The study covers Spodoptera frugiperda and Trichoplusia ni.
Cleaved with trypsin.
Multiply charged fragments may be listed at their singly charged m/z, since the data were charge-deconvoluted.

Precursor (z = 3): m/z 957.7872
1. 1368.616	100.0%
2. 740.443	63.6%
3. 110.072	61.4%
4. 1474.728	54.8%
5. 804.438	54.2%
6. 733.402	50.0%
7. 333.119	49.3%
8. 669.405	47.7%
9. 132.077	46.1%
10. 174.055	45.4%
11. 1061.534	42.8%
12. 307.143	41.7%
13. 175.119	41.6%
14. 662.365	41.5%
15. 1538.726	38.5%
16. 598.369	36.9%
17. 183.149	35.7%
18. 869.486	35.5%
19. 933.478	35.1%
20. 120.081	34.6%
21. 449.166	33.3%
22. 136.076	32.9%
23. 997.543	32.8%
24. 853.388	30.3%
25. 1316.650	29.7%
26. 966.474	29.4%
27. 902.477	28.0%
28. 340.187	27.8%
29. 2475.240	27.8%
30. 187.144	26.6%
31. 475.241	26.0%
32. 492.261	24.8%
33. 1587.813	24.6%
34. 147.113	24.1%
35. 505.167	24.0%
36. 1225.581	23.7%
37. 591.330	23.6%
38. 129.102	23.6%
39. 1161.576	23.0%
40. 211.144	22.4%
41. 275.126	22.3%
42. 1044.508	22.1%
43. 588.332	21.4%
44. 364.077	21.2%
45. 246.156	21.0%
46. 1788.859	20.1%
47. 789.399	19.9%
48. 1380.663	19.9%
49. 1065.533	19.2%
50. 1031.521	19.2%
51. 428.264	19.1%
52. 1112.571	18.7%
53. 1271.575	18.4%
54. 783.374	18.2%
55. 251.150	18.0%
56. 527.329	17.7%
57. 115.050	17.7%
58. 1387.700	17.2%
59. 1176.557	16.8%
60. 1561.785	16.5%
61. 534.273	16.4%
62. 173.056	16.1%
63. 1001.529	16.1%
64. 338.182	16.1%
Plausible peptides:
1. NW[Dioxidation]GDAAVSLHHISAGFDQEAAAVVM[Oxidation]AR (confidence 90%)
PTMs: dioxidation on W2 and oxidation on M25; Formula: C123H187N37O41S; Monoisotopic mass: 2870.3406 Da; Backbone bonds with an ion: 15 of 26; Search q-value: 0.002; Source protein: Protein transport protein SEC23 (LOC118275263, A0A9R0DQI1); Position in protein: 502-528; Species: Spodoptera frugiperda
Marked peaks:
1. 1368.616	100.0% "?"
2. 740.443	63.6% "y8-CH4SO"
3. 110.072	61.4% "imm(H)"
4. 1474.728	54.8% "y15-CH4SO"
5. 804.438	54.2% "y8"
6. 733.402	50.0% "y7"
7. 333.119	49.3% "b2"
8. 669.405	47.7% "y7-CH4SO"
9. 132.077	46.1% "?"
10. 174.055	45.4% "?"
11. 1061.534	42.8% "y10"
12. 307.143	41.7% "?"
13. 175.119	41.6% "y1"
14. 662.365	41.5% "y6"
15. 1538.726	38.5% "y15"
16. 598.369	36.9% "y6-CH4SO"
17. 183.149	35.7% "?"
18. 869.486	35.5% "y9-CH4SO"
19. 933.478	35.1% "y9"
20. 120.081	34.6% "imm(F)"
21. 449.166	33.3% "?"
22. 136.076	32.9% "?"
23. 997.543	32.8% "y10-CH4SO"
24. 853.388	30.3% "?"
25. 1316.650	29.7% "y13-CH4SO"
26. 966.474	29.4% "?"
27. 902.477	28.0% "?"
28. 340.187	27.8% "?"
29. 2475.240	27.8% "y25-CH4SO"
30. 187.144	26.6% "?"
31. 475.241	26.0% "int SLHH"
32. 492.261	24.8% "y4"
33. 1587.813	24.6% "y16-CH4SO"
34. 147.113	24.1% "?"
35. 505.167	24.0% "b4"
36. 1225.581	23.7% "?"
37. 591.330	23.6% "y5"
38. 129.102	23.6% "?"
39. 1161.576	23.0% "?"
40. 211.144	22.4% "?"
41. 275.126	22.3% "?"
42. 1044.508	22.1% "y10-NH3"
43. 588.332	21.4% "?"
44. 364.077	21.2% "?"
45. 246.156	21.0% "y2"
46. 1788.859	20.1% "y17"
47. 789.399	19.9% "?"
48. 1380.663	19.9% "y13"
49. 1065.533	19.2% "?"
50. 1031.521	19.2% "?"
51. 428.264	19.1% "y4-CH4SO"
52. 1112.571	18.7% "y11-CH4SO"
53. 1271.575	18.4% "?"
54. 783.374	18.2% "?"
55. 251.150	18.0% "?"
56. 527.329	17.7% "y5-CH4SO"
57. 115.050	17.7% "?"
58. 1387.700	17.2% "y14-CH4SO"
59. 1176.557	16.8% "y11"
60. 1561.785	16.5% "?"
61. 534.273	16.4% "?"
62. 173.056	16.1% "?"
63. 1001.529	16.1% "?"
64. 338.182	16.1% "int SLH"